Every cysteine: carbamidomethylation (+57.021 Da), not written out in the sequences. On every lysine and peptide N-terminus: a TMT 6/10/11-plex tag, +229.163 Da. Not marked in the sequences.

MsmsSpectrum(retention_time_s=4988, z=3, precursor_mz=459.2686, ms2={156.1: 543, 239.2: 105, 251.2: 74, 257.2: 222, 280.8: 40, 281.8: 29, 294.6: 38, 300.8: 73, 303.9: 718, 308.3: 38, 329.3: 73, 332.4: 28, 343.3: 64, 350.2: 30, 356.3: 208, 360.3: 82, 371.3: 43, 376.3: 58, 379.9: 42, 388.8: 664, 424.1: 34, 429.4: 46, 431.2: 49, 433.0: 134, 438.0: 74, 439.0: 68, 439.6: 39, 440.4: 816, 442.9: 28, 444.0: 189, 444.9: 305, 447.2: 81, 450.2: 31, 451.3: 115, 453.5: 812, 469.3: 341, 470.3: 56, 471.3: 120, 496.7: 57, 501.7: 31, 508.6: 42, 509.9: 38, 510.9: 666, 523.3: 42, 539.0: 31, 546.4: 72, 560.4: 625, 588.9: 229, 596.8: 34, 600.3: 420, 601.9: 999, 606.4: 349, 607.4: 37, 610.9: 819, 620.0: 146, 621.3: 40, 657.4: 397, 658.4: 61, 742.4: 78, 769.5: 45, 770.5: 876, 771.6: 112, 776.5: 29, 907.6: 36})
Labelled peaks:
* 156.1 = y1
* 239.2 = y2-H2O
* 257.2 = y2
* 303.9 = y5²⁺
* 343.3 = b1
* 356.3 = y3
* 360.3 = y6²⁺
* 388.8 = y7²⁺
* 451.3 = y4-H2O
* 469.3 = y4
* 470.3 = y4 isotope
* 471.3 = b2
* 510.9 = b7²⁺
* 560.4 = b8²⁺
* 600.3 = b3
* 601.9 = b9-H2O²⁺
* 606.4 = y5
* 607.4 = y5 isotope
* 610.9 = b9²⁺
* 657.4 = b4
* 658.4 = b4 isotope
* 770.5 = b5
* 771.6 = b5 isotope
* 776.5 = y7
* 907.6 = b6
Proposed sequence: LQEGLHLVTH, probability 0.99
Elemental formula: C59[13C]4H103N16[15N]O17; Calculated mass: 1374.7822 Da; Explained intensity: 68%; Bonds covered: 9 of 9; Taxon: Paratrimastix pyriformis; Residues whose order the peaks leave open: none

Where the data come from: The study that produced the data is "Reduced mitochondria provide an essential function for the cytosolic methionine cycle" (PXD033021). The sample analysed here came from Paratrimastix pyriformis. Conditions of this sample: material: cells; tmt channels: differential centrifugation subcellular fractions (LOPIT). Peptides were generated by digestion with trypsin. Run on Orbitrap Fusion, fragmented with CID. The fragment scans are low resolution (about ±0.5 m/z).